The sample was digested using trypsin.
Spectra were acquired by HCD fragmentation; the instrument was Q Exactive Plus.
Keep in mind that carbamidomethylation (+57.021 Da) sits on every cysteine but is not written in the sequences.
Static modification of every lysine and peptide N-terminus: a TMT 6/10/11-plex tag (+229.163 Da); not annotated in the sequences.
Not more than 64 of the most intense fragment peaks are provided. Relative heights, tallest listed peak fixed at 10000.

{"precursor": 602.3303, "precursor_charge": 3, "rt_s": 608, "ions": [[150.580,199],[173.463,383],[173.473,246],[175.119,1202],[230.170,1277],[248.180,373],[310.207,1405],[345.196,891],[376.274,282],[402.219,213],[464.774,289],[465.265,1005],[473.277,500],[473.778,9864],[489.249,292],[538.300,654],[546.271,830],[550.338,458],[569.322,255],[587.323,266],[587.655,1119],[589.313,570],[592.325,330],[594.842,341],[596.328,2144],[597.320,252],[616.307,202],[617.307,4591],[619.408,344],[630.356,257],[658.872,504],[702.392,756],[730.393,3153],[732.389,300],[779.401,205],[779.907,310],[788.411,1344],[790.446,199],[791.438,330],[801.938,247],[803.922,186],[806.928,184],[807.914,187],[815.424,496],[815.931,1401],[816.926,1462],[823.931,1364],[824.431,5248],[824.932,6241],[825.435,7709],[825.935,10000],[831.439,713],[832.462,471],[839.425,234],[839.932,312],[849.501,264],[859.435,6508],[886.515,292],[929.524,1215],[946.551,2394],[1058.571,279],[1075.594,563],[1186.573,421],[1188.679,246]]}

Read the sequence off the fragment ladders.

A neutral mass of 1803.969 Da follows from the precursor at m/z 602.3303 with charge 3+.

y fragments, read from the C-terminus, starting with one water and one proton (19.018):
y1 175.119: +156.101 = R
y3 619.408: +444.289 = possibly K(+229.16) + S (order not shown)
y5 849.501: +230.093 = possibly E + T, or M + V (order not shown)
y6 946.551: +97.050 = P
y7 1075.594: +129.043 = E
y8 1188.679: +113.085 = L/I
The last y ion falls 616.30 short of MH+, which corresponds to an open gap

b ladder, read from the N-terminal end, beginning with a proton (1.007):
b1 345.196: +344.189 = D with the terminal +229.16
b2 402.219: +57.023 = G
b3 489.249: +87.030 = S
b4 546.271: +57.022 = G
b5 617.307: +71.036 = A
b6 730.393: +113.086 = L/I
b7 859.435: +129.042 = E
b 1186.573: +327.138 = an open gap
Step from the final b ion to the whole peptide (MH+ - H2O): 600.39 = an open gap

Combined: DGSGALEP<gap 230.093><gap 444.289>R. These steps give only the mass of each gap. Any L could be I.

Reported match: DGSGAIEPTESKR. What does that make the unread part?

TE weighs 230.090, for the gap of 230.093.
SK(tmt) weighs 444.290, for the gap of 444.289.
The whole peptide comes to 1803.973 Da, against 1803.969 measured.

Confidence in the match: 0.99
Annotated peaks: 175.119: y1, 619.408: y3, 310.207: y3²⁺, 849.501: y5, 946.551: y6, 473.778: y6²⁺, 1075.594: y7, 538.300: y7²⁺, 1188.679: y8, 594.842: y8²⁺, 630.356: y9²⁺, 658.872: y10²⁺, 702.392: y11²⁺, 345.196: b1, 402.219: b2, 489.249: b3, 546.271: b4, 617.307: b5, 730.393: b6, 859.435: b7, 1186.573: b10, 815.931: b12²⁺, 929.524: y6-NH3, 464.774: y6-H2O²⁺, 465.265: y6-NH3²⁺, 1058.571: y7-NH3, 806.928: b12-H2O²⁺, 589.313: a5, 831.439: a7, 596.328: precursor-H2O³⁺, 230.170: intact tag